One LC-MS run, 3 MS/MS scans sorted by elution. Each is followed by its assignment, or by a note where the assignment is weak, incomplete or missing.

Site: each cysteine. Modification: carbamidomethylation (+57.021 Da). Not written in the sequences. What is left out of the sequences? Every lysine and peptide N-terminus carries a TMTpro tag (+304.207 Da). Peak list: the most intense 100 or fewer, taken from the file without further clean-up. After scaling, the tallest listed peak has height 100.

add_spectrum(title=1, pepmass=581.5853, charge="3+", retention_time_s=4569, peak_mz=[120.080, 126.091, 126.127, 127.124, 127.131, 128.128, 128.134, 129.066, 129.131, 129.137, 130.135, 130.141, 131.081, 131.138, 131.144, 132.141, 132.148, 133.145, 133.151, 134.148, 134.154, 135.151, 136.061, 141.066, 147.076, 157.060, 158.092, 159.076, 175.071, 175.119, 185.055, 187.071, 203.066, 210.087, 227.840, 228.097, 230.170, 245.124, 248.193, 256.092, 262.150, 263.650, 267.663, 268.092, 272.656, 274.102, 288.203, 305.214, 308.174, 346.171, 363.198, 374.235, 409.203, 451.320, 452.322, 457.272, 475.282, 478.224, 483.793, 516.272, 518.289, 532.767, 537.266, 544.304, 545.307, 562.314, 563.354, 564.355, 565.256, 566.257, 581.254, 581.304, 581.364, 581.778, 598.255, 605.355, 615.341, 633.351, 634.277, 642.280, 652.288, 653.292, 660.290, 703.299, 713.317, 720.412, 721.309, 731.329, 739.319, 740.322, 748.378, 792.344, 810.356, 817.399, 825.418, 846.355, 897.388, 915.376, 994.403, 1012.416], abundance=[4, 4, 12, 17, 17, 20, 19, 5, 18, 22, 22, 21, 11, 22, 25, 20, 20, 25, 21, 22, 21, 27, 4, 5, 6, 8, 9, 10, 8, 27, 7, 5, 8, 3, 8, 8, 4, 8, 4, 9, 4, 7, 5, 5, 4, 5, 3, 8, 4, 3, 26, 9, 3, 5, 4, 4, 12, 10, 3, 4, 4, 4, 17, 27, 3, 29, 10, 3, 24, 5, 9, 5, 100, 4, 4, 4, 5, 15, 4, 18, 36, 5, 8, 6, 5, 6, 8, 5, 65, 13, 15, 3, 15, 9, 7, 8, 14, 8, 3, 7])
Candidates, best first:
  ST(ph)SADSASSSDTSR [tentative]
  S(ph)TSADSASSSDTSR [tentative]
From protein: Serine/arginine repetitive matrix protein 2 (SRRM2, Q9UQ35) | Protein's organism: Homo sapiens
Peak assignments (top candidate): 175.119 y1, 262.150 y2, 363.198 y3, 478.224 y4, 565.256 y5, 652.288 y6, 739.319 y7, 810.356 y8, 897.388 y9, 1012.416 y10, 660.290 b3, 731.329 b4, 846.355 b5, 158.092 y1-NH3, 245.124 y2-NH3, 346.171 y3-NH3, 634.277 y6-H2O, 721.309 y7-H2O, 792.344 y8-H2O, 994.403 y10-H2O, 475.282 b2-H3PO4, 562.314 b3-H3PO4, 642.280 b3-H2O, 633.351 b4-H3PO4, 713.317 b4-H2O, 748.378 b5-H3PO4, 915.376 b6-H2O, 131.081 internal SA-CO, 141.066 internal SA-H2O, 147.076 internal SS-CO, 157.060 internal SS-H2O, 159.076 internal SA, 175.071 internal SS, 185.055 internal DS-H2O, 187.071 internal AD, 203.066 internal DS, 256.092 internal SAD-H2O, 274.102 internal SAD, 305.214 cleaved tag, 126.127 reporter ion, 127.124 reporter ion, 127.131 reporter ion, 128.128 reporter ion, 128.134 reporter ion, 129.131 reporter ion, 129.137 reporter ion, 130.135 reporter ion, 130.141 reporter ion, 131.138 reporter ion, 131.144 reporter ion, 132.141 reporter ion, 132.148 reporter ion, 133.145 reporter ion, 133.151 reporter ion, 134.148 reporter ion, 134.154 reporter ion, 135.151 reporter ion, 566.257 y5 iso1, 653.292 y6 iso1, 740.322 y7 iso1

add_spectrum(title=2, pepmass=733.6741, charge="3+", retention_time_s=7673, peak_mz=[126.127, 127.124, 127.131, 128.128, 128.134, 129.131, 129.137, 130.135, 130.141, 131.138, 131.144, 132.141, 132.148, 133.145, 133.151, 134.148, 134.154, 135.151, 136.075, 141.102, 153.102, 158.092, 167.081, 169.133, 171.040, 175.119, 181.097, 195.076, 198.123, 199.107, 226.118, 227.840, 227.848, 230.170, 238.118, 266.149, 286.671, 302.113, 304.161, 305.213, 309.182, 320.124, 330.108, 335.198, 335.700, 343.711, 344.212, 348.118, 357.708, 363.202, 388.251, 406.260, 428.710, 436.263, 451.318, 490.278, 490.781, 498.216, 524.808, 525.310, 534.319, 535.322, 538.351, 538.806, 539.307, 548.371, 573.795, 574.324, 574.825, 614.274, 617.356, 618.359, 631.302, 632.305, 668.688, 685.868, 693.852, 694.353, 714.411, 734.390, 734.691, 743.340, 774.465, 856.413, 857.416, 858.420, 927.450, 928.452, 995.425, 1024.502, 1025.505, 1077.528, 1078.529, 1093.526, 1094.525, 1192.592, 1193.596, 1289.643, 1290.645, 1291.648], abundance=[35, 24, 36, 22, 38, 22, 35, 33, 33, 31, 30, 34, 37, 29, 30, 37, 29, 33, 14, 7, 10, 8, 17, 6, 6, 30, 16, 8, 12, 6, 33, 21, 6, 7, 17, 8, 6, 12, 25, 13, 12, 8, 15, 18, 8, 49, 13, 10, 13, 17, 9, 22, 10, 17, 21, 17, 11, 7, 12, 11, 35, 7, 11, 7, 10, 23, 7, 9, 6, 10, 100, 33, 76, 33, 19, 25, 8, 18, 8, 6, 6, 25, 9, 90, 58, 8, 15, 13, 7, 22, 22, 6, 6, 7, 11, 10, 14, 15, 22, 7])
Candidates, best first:
  TQT(ph)PPVS(ph)PAPQPTEER [confident]
Molecular formula: C82[13C]7H146N22[15N]2O36P2 | Bonds covered: 8 of 15 | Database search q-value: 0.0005 | From protein: Src substrate cortactin (CTTN, Q14247) | Protein's organism: Homo sapiens
Peak assignments: 175.119 y1, 304.161 y2, 631.302 y5, 856.413 y7, 428.710 y7++, 927.450 y8, 1024.502 y9, 406.260 b1, 534.319 b2, 158.092 y1-NH3, 614.274 y5-NH3, 1093.526 y10-H3PO4, 1192.592 y11-H3PO4, 1289.643 y12-H3PO4, 693.852 y13-H3PO4++, 617.356 b3-H3PO4, 714.411 b4-H3PO4, 1077.528 b7-H3PO4, 266.149 internal PAP, 305.213 cleaved tag, 126.127 reporter ion, 127.124 reporter ion, 127.131 reporter ion, 128.128 reporter ion, 128.134 reporter ion, 129.131 reporter ion, 129.137 reporter ion, 130.135 reporter ion, 130.141 reporter ion, 131.138 reporter ion, 131.144 reporter ion, 132.141 reporter ion, 132.148 reporter ion, 133.145 reporter ion, 133.151 reporter ion, 134.148 reporter ion, 134.154 reporter ion, 135.151 reporter ion, 535.322 b2 iso1, 618.359 b3-H3PO4 iso1, 632.305 y5 iso1, 857.416 y7 iso1, 858.420 y7 iso2, 928.452 y8 iso1, 1025.505 y9 iso1, 1078.529 b7-H3PO4 iso1, 1193.596 y11-H3PO4 iso1, 1290.645 y12-H3PO4 iso1, 1291.648 y12-H3PO4 iso2

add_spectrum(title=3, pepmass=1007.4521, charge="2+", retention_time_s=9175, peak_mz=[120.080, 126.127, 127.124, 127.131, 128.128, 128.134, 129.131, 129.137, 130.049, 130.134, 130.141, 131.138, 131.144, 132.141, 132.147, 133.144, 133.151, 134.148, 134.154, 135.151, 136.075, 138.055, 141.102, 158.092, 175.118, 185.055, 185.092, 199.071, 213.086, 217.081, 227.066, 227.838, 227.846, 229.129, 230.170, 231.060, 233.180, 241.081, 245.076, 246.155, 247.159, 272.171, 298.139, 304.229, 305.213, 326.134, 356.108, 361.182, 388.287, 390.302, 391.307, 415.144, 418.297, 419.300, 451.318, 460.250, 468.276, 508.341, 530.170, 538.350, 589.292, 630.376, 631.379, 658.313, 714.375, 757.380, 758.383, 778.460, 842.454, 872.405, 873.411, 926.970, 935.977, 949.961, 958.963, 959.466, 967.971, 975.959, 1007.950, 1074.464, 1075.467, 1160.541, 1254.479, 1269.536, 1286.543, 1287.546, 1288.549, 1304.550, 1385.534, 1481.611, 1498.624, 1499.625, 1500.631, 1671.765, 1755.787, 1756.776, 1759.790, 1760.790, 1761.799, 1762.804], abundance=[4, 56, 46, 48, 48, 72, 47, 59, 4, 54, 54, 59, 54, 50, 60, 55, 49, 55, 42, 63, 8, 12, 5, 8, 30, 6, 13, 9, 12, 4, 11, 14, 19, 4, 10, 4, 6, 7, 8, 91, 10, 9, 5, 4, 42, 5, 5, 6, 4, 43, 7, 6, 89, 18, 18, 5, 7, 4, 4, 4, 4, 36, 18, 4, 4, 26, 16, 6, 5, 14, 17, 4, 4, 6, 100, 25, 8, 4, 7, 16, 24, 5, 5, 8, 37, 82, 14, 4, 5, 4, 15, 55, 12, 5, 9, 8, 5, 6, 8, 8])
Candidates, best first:
  IPDPDSDDVS(ph)EVDAR [confident]
Molecular formula: C74[13C]7H130N19[15N]2O36P | Bonds covered: 8 of 14 | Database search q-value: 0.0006 | From protein: SWI/SNF-related matrix-associated actin-dependent regulator of chromatin subfamily A member 4 (SMARCA4, P51532) | Protein's organism: Homo sapiens
Peak assignments: 175.118 y1, 246.155 y2, 361.182 y3, 460.250 y4, 589.292 y5, 418.297 b1, 630.376 b3, 842.454 b5, 158.092 y1-NH3, 229.129 y2-NH3, 658.313 y6-H3PO4, 757.380 y7-H3PO4, 872.405 y8-H3PO4, 1074.464 y10-H3PO4, 1286.543 y12-H3PO4, 1498.624 y14-H3PO4, 390.302 a1, 415.144 internal DPDS, 530.170 internal PDSDD, 305.213 cleaved tag, 126.127 reporter ion, 127.124 reporter ion, 127.131 reporter ion, 128.128 reporter ion, 128.134 reporter ion, 129.131 reporter ion, 129.137 reporter ion, 130.134 reporter ion, 130.141 reporter ion, 131.138 reporter ion, 131.144 reporter ion, 132.141 reporter ion, 132.147 reporter ion, 133.144 reporter ion, 133.151 reporter ion, 134.148 reporter ion, 134.154 reporter ion, 135.151 reporter ion, 247.159 y2 iso1, 391.307 a1 iso1, 419.300 b1 iso1, 631.379 b3 iso1, 758.383 y7-H3PO4 iso1

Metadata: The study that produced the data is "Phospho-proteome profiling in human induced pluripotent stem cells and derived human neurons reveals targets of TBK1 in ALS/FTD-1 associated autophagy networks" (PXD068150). The sample is from Homo sapiens. The study identifies TBK1 phosphorylation targets linked to ALS/FTD by comparing isogenic induced pluripotent stem cell lines with different TBK1 genotypes, both as proliferating stem cells and as induced excitatory neurons. Samples were multiplexed with TMTpro 18-plex labels and analysed by phosphoproteomics normalised to protein abundance. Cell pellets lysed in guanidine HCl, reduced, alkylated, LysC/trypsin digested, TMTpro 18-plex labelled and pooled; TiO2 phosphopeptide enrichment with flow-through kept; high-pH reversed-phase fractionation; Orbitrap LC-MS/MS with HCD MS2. The sample: method: TMTpro 18-plex, Orbitrap HCD MS2. For digestion, trypsin was used. Frag. method: HCD.